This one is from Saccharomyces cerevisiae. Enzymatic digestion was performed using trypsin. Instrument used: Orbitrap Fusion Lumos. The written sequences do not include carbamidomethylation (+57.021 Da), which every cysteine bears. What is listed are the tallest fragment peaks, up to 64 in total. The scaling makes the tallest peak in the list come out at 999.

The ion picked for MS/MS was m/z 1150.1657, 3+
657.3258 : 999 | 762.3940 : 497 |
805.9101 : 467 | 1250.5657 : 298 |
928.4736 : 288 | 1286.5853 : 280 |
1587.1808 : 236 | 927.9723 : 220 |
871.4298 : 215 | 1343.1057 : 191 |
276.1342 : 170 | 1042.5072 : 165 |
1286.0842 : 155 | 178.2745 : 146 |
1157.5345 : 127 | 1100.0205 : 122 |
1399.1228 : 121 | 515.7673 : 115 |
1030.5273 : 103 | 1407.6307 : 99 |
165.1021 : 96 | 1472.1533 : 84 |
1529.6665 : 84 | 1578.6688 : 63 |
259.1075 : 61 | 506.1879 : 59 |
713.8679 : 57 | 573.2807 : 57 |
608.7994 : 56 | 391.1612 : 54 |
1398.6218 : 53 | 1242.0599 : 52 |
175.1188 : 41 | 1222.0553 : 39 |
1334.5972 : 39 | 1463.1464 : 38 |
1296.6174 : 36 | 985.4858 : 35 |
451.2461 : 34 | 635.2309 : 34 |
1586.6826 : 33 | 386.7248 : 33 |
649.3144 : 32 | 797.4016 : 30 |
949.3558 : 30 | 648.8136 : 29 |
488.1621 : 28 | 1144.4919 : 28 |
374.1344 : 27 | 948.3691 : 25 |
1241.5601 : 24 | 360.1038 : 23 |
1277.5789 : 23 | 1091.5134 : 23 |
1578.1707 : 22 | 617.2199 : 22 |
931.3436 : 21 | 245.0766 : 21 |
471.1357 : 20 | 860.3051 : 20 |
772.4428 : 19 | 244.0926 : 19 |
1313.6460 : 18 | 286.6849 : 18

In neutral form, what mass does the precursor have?
3447.475 Da, from (m/z − 1.00728) × 3.

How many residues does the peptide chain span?
A total of 30 residues.

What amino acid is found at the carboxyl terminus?
Arginine (R).

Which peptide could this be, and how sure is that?
FQDDEQ(+0.98)NAGEDDNDIMSPLPADEEAELQRR
P(correct): 85%
Alternative assignments: FQDDEQN(+0.98)AGEDDNDIMSPLPADEEAELQRR, 10%
The site of the modification is ambiguous.

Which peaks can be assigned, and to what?
175.1188 y(1) +R, 286.6849 y(4)(2+) +LQR, 772.4428 y(6) +AE, 386.7248 y(6)(2+), 451.2461 y(7)(2+) +E, 1030.5273 y(8) +E, 515.7673 y(8)(2+), 573.2807 y(9)(2+) +D, 608.7994 y(10)(2+) +A, 1313.6460 y(11) +P, 657.3258 y(11)(2+), 713.8679 y(12)(2+) +L, 762.3940 y(13)(2+) +P, 805.9101 y(14)(2+) +S, 871.4298 y(15)(2+) +M, 927.9723 y(16)(2+) +I, 985.4858 y(17)(2+) +D, 1042.5072 y(18)(2+) +N, 1100.0205 y(19)(2+) +D, 1157.5345 y(20)(2+) +D, 1222.0553 y(21)(2+) +E, 1250.5657 y(22)(2+) +G, 1286.0842 y(23)(2+) +A, 1343.1057 y(24)(2+) +N, 1407.6307 y(25)(2+) +Q(+0.98), 1472.1533 y(26)(2+) +E, 1529.6665 y(27)(2+) +D, 1587.1808 y(28)(2+) +D, 276.1342 b(2) +FQ, 391.1612 b(3) +D, 506.1879 b(4) +D, 635.2309 b(5) +E, 949.3558 b(8) +Q(+0.98)NA, 1296.6174 y(11)-NH3, 648.8136 y(11)-NH3(2+), 797.4016 y(14)-NH3(2+), 1091.5134 y(19)-NH3(2+), 1241.5601 y(22)-H2O(2+), 1242.0599 y(22)-NH3(2+), 1277.5789 y(23)-NH3(2+), 1334.5972 y(24)-NH3(2+), 1398.6218 y(25)-H2O(2+), 1399.1228 y(25)-NH3(2+), 1463.1464 y(26)-H2O(2+), 1578.1707 y(28)-H2O(2+), 1578.6688 y(28)-NH3(2+), 259.1075 b(2)-NH3, 374.1344 b(3)-NH3, 617.2199 b(5)-H2O, 860.3051 b(7)-H2O, 931.3436 b(8)-H2O, 1144.4919 parent-NH3(3+), 244.0926 int. QD, 245.0766 int. DE, 360.1038 int. DDE, 488.1621 int. QDDE, 649.3144 y(11)-NH3(2+) M+1, 928.4736 y(16)(2+) M+1, 1286.5853 y(23)(2+) M+1